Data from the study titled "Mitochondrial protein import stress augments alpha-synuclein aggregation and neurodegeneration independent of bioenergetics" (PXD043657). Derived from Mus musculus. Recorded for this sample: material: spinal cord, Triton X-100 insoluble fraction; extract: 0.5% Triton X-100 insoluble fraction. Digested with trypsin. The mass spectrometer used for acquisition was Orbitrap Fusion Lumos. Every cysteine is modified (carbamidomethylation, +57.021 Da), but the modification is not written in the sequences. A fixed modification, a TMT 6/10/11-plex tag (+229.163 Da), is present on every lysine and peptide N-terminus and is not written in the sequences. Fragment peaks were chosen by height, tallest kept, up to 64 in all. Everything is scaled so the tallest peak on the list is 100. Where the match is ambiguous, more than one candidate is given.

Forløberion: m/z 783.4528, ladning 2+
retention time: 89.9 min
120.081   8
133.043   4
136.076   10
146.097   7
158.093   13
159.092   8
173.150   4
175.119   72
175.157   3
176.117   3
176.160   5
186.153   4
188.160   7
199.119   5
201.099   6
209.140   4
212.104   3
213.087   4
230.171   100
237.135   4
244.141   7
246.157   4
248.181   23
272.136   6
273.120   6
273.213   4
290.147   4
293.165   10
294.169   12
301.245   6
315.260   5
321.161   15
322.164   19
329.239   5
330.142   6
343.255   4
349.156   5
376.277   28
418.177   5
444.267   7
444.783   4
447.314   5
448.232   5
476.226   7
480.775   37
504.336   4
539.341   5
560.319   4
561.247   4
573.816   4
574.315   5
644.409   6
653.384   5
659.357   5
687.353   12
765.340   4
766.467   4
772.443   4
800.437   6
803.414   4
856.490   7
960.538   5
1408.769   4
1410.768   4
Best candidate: VDNEILNYK, probability 90%
Molecular formula: C65[13C]8H118N14[15N]2O21; Calculated mass: 1564.8867 Da; Precursor error: +2.8 ppm; Cleavages seen: 7 of 8; Taxon: Mus musculus
Annotation: 376.28 (y(1) +K); 539.34 (y(2) +Y); 653.38 (y(3) +N); 766.47 (y(4) +L); 329.24 (b(1) +V); 444.27 (b(2) +D); 687.35 (b(4) +NE); 800.44 (b(5) +I); 301.25 (a(1)); 659.36 (a(4)); 772.44 (a(5)); 136.08 (imm Y); 230.17 (whole tag)